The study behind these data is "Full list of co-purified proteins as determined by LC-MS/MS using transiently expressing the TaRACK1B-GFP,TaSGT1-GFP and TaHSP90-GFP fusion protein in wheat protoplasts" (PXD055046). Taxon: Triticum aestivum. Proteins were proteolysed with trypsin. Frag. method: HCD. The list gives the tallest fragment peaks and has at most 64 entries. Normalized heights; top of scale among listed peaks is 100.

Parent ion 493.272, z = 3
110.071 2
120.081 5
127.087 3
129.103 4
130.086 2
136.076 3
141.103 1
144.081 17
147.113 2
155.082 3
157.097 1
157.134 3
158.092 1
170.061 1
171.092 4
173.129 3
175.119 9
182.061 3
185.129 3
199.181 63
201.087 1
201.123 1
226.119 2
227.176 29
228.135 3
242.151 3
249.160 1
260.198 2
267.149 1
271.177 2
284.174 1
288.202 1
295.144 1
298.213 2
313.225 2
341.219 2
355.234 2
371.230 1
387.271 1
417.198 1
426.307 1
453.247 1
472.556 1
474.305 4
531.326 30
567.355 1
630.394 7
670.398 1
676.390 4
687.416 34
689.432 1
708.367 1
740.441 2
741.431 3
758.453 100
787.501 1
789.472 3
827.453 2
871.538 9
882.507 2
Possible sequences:
#1 GPAEAAVDTVHGILK: strong
Mods: none | Formula: C65H108N18O21 | Monoisotopic mass: 1476.7936 Da | Explained intensity: 5% | Bond coverage: 5 of 14 | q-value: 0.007 | Order not shown by the fragments: G1-P2, E4-V7, D8-I13
Ions assigned:
y1+ 147.11
y2+ 260.20
y8+ 882.51
b2+ 155.08
b3+ 226.12
y1-H2O+ 129.10
y1-NH3+ 130.09
a2+ 127.09
H immonium 110.07